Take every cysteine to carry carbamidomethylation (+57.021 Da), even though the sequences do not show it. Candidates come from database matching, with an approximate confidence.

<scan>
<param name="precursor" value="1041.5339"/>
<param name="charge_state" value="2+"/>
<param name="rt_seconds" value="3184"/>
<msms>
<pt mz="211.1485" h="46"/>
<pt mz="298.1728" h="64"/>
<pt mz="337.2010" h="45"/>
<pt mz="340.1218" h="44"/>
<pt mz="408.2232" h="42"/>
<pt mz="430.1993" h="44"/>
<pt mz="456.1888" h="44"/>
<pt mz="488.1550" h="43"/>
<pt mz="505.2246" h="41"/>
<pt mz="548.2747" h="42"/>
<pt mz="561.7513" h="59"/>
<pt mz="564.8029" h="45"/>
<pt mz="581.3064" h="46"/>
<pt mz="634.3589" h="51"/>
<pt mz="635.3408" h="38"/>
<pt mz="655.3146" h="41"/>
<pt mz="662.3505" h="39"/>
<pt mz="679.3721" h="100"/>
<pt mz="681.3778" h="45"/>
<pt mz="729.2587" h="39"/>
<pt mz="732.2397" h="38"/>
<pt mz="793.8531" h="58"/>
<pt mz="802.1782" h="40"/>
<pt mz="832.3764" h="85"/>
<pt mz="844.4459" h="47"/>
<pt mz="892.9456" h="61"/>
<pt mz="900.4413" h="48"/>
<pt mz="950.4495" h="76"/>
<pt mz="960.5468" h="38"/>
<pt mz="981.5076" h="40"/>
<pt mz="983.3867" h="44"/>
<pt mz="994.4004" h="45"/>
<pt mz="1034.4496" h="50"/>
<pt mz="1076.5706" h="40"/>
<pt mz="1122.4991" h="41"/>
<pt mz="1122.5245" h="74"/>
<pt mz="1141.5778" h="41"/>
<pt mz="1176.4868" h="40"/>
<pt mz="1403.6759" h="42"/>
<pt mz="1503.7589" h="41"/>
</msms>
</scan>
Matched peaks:
mz,ion
1122.52,y10
561.75,y10(2+)
1403.68,y13
892.95,y17(2+)
298.17,b3
679.37,b7
960.55,b10
662.35,b7-NH3
Suggested sequence: PLSPANVPALPGETVTS(ph)PVR
Posterior probability: 0.30
Alternative assignments: PLSPANVPALPGETVT(ph)SPVR (confidence 0.05); PLSPANVPALPGET(ph)VTSPVR (confidence 0.05)
The site of the modification is ambiguous.

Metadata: The sample originates from Homo sapiens. Proteins were digested with trypsin. What were the spectra measured on? autoflex.